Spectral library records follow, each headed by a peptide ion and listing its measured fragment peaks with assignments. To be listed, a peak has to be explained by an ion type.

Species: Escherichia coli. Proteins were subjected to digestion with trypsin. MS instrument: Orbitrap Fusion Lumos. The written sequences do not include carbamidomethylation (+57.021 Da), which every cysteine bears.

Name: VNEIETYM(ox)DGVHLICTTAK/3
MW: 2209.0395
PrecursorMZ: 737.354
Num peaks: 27
186.124 18 a2
197.092 31 b2-NH3
214.118 80 b2
218.150 21 y2
319.198 17 y3
326.135 27 b3-NH3
343.162 100 b3
472.255 16 y8(2+)
550.300 20 y10(2+)
580.277 57 y5
681.332 30 y12(2+)
693.365 59 y6
730.865 16 y13-CH4SO(2+)
762.862 29 y13(2+)
781.389 19 y14-CH4SO(2+)
806.445 54 y7
813.387 42 y14(2+)
845.911 34 y15-CH4SO(2+)
868.903 30 y15-H2O(2+)
877.909 68 y15(2+)
902.453 18 y16-CH4SO(2+)
934.451 23 y16(2+)
943.504 86 y8
998.977 22 y17(2+)
1099.593 41 y10
1214.623 27 y11
1297.661 19 y12-CH4SO
Probability: 0.99

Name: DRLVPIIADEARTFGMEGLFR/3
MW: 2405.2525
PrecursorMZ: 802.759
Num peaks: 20
175.119 71 y1
255.109 36 b2-NH3
272.135 19 b2
305.160 18 y2-NH3
318.182 30 internal GLF
339.202 24 b6-NH3(2+)
368.193 22 b3-NH3
492.292 29 y4
642.830 60 y11(2+)
694.424 27 b6
707.351 83 y12(2+)
764.415 100 y20(3+)
797.088 28 precursor-NH3(3+)
809.396 21 y7
856.926 15 y15(2+)
961.992 60 y17(2+)
986.502 30 b18(2+)
993.574 56 b9
1057.518 37 y9
1068.067 33 y19(2+)
Probability: 0.99